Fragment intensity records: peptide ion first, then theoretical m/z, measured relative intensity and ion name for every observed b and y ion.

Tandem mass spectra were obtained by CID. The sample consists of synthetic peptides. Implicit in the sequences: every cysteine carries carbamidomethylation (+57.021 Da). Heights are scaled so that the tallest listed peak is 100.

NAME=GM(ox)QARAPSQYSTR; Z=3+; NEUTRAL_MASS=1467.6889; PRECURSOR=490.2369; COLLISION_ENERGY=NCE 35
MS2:
632.823 -> 100 y(11)++
568.794 -> 25 y(10)++
526.262 -> 12 y(4)
205.064 -> 8 b(2)
472.224 -> 8 b(9)++
533.275 -> 7 y(9)++
363.199 -> 6 y(3)
419.706 -> 6 y(7)++
560.261 -> 6 b(5)
553.756 -> 5 b(10)++
333.123 -> 4 b(3)
408.195 -> 4 b(8)++
631.298 -> 4 b(6)
364.679 -> 3 b(7)++
404.160 -> 3 b(4)
455.225 -> 3 y(8)++
654.321 -> 3 y(5)
276.167 -> 2 y(2)
280.634 -> 2 b(5)++
316.153 -> 2 b(6)++
741.353 -> 2 y(6)
838.405 -> 2 y(7)
327.664 -> 1 y(5)++
815.383 -> 1 b(8)

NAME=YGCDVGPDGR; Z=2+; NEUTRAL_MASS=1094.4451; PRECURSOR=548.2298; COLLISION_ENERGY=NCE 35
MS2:
501.242 -> 100 y(5)
595.218 -> 28 b(5)
438.187 -> 27 y(8)++
600.310 -> 24 y(6)
715.337 -> 23 y(7)
496.150 -> 21 b(4)
444.220 -> 19 y(4)
749.292 -> 12 b(7)
232.140 -> 11 y(2)
381.123 -> 10 b(3)
652.240 -> 10 b(6)
864.319 -> 8 b(8)
466.698 -> 6 y(9)++
347.167 -> 5 y(3)
875.368 -> 5 y(8)
932.389 -> 5 y(9)
221.092 -> 2 b(2)
300.659 -> 2 y(6)++

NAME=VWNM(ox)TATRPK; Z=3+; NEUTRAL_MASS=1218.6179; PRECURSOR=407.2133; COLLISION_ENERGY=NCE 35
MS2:
467.742 -> 100 y(8)++
560.782 -> 37 y(9)++
286.155 -> 16 b(2)
501.314 -> 9 y(4)
337.203 -> 2 y(6)++
572.352 -> 2 y(5)
673.399 -> 2 y(6)
400.267 -> 1 y(3)

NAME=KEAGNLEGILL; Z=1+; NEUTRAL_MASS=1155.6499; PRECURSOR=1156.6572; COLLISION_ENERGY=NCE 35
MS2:
1025.563 -> 100 b(10)
912.479 -> 84 b(9)
742.373 -> 20 b(7)
613.330 -> 8 b(6)
799.394 -> 7 b(8)
500.246 -> 4 b(5)
657.418 -> 2 y(6)
899.520 -> 2 y(9)
1028.562 -> 2 y(10)
544.334 -> 1 y(5)

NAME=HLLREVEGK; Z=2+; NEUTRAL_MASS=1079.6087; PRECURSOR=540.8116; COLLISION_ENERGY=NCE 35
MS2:
877.489 -> 100 b(7)
830.473 -> 82 y(7)
251.150 -> 40 b(2)
204.134 -> 31 y(2)
748.446 -> 25 b(6)
943.557 -> 25 y(8)
439.248 -> 24 b(7)++
934.510 -> 22 b(8)
467.759 -> 20 b(8)++
472.282 -> 18 y(8)++
649.378 -> 15 b(5)
432.245 -> 14 y(4)
520.335 -> 13 b(4)
717.389 -> 12 y(6)
333.177 -> 6 y(3)
374.727 -> 5 b(6)++
216.626 -> 4 y(4)++
561.288 -> 4 y(5)
325.193 -> 3 b(5)++
364.234 -> 3 b(3)
415.740 -> 1 y(7)++

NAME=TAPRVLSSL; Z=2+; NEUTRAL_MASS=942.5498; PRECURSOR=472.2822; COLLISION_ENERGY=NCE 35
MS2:
386.240 -> 100 y(7)++
771.472 -> 50 y(7)
638.398 -> 28 b(6)
306.166 -> 14 y(3)
173.092 -> 12 b(2)
725.430 -> 8 b(7)
219.134 -> 6 y(2)
406.735 -> 5 b(8)++
812.462 -> 5 b(8)
270.145 -> 2 b(3)
525.314 -> 2 b(5)
363.219 -> 1 b(7)++
419.250 -> 1 y(4)
426.246 -> 1 b(4)
518.318 -> 1 y(5)

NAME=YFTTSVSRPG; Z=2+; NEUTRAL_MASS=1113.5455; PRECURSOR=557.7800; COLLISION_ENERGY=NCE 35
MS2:
804.421 -> 100 y(8)
416.225 -> 99 y(4)
515.294 -> 59 y(5)
602.326 -> 43 y(6)
329.193 -> 40 y(3)
311.139 -> 38 b(2)
703.373 -> 36 y(7)
699.335 -> 25 b(6)
412.187 -> 24 b(3)
513.234 -> 16 b(4)
600.266 -> 14 b(5)
786.367 -> 11 b(7)
258.150 -> 6 y(5)++
402.714 -> 4 y(8)++
476.248 -> 4 y(9)++
520.264 -> 3 b(9)++
352.190 -> 2 y(7)++
471.738 -> 2 b(8)++
951.489 -> 2 y(9)

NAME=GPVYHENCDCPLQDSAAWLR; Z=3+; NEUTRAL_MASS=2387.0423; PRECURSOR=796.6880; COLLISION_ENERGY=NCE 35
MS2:
818.416 -> 100 y(7)
946.474 -> 84 y(8)
721.795 -> 82 b(12)++
785.824 -> 75 b(13)++
703.389 -> 56 y(6)
1232.446 -> 55 b(10)
578.809 -> 52 y(10)++
843.338 -> 50 b(14)++
545.319 -> 47 y(4)
616.357 -> 44 y(5)
1156.611 -> 42 y(10)
474.282 -> 35 y(3)
1050.931 -> 34 b(18)++
658.824 -> 26 y(11)++
1072.415 -> 25 b(9)
1107.473 -> 25 b(19)++
683.315 -> 23 b(6)
957.388 -> 22 b(8)
665.253 -> 20 b(11)++
886.854 -> 20 b(15)++
1059.558 -> 18 y(9)
922.372 -> 16 b(16)++
986.425 -> 15 y(16)++
853.375 -> 11 y(14)++
288.203 -> 10 y(2)
554.272 -> 10 b(5)
1067.957 -> 10 y(17)++
716.338 -> 8 y(12)++
536.711 -> 6 b(9)++
917.896 -> 6 y(15)++
1316.642 -> 6 y(11)
1442.583 -> 6 b(12)
473.741 -> 4 y(8)++
1117.491 -> 4 y(18)++
479.198 -> 3 b(8)++
254.150 -> 2 b(3)
342.161 -> 2 b(6)++
530.283 -> 2 y(9)++
1166.018 -> 2 y(19)++
277.640 -> 1 b(5)++
308.682 -> 1 y(5)++
399.182 -> 1 b(7)++
409.711 -> 1 y(7)++

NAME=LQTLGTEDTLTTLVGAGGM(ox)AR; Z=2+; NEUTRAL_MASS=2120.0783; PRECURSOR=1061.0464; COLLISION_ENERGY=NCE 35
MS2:
635.293 -> 100 y(7)
847.445 -> 48 y(9)
1049.541 -> 48 y(11)
734.361 -> 43 y(8)
948.493 -> 38 y(10)
1486.800 -> 29 b(14)
1378.699 -> 27 y(14)
507.234 -> 23 y(5)
1614.859 -> 23 b(16)
578.271 -> 20 y(6)
1263.673 -> 20 y(13)
940.475 -> 19 y(19)++
1507.742 -> 19 y(15)
1162.625 -> 18 y(12)
1665.811 -> 14 y(17)
889.951 -> 11 y(18)++
1173.600 -> 11 b(11)
1387.731 -> 11 b(13)
1543.821 -> 11 b(15)
1072.552 -> 10 b(10)
1274.647 -> 9 b(12)
1671.880 -> 8 b(17)
858.420 -> 7 b(8)
581.816 -> 6 y(12)++
833.409 -> 5 y(17)++
959.468 -> 5 b(9)
1608.790 -> 5 y(16)
1879.943 -> 5 y(19)
1778.895 -> 4 y(18)
1875.937 -> 4 b(19)
1946.974 -> 4 b(20)
754.375 -> 3 y(15)++
343.198 -> 2 b(3)
450.213 -> 2 y(4)
456.282 -> 2 b(4)
743.393 -> 2 b(7)